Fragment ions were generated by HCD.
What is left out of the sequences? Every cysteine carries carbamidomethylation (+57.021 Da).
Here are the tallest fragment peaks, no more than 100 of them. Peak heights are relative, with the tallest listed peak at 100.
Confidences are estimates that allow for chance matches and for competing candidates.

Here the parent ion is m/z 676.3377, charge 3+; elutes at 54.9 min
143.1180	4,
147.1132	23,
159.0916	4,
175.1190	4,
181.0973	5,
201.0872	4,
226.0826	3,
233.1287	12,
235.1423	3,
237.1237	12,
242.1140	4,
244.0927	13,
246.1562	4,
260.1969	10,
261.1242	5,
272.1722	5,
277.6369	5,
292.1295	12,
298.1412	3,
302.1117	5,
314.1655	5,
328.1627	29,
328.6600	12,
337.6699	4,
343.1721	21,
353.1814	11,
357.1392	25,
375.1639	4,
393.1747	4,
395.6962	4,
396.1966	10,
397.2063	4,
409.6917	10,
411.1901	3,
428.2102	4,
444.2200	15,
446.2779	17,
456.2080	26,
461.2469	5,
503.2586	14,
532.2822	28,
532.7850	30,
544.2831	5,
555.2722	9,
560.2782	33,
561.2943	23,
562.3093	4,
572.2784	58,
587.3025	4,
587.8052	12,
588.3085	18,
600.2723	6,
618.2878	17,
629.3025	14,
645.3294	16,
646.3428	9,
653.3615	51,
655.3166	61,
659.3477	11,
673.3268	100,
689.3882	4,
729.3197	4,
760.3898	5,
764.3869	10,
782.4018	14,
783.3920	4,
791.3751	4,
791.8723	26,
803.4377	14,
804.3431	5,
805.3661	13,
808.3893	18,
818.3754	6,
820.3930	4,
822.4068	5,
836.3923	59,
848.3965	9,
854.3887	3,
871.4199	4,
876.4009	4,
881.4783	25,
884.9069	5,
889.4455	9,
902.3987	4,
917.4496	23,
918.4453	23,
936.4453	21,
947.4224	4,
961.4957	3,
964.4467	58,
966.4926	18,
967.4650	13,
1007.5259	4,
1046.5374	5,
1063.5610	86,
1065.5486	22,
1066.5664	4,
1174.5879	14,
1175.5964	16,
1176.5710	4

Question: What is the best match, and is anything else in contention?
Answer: RADTQTYQPYNKDWIK
How sure: near certain, 99%

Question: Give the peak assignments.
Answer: y1 (147.1132) | immonium W (159.0916) | internal PY-28 (233.1287) | y2 (260.1969) | internal PY (261.1242) | b5-18^2+ (277.6369) | internal YQ (292.1295) | internal DW (302.1117) | b6-18^2+ (328.1627) | b6-17^2+ (328.6600) | b3 (343.1721) | internal PYN (375.1639) | internal QTY (393.1747) | b7-18^2+ (409.6917) | b4 (444.2200) | y3 (446.2779) | internal PYNK (503.2586) | y8^2+ (532.2822) | y8^2+ isotope (532.7850) | y4-17 (544.2831) | y4 (561.2943) | b5 (572.2784) | y9-18^2+ (587.3025) | y9-17^2+ (587.8052) | internal PYNKD (618.2878) | a6 (645.3294) | b6-18 (655.3166) | b6 (673.3268) | y5 (689.3882) | y12-18^2+ (783.3920) | b13^2+ (791.3751) | y6 (803.4377) | a7 (808.3893) | b7-18 (818.3754) | b7 (836.3923) | b8-17 (947.4224) | b8 (964.4467) | y7 (966.4926) | y8-17 (1046.5374) | y8 (1063.5610) | y9-17 (1174.5879) | y9-17 isotope (1175.5964)

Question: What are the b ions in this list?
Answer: b3, b4, b5, b6, b7, b8 and b13.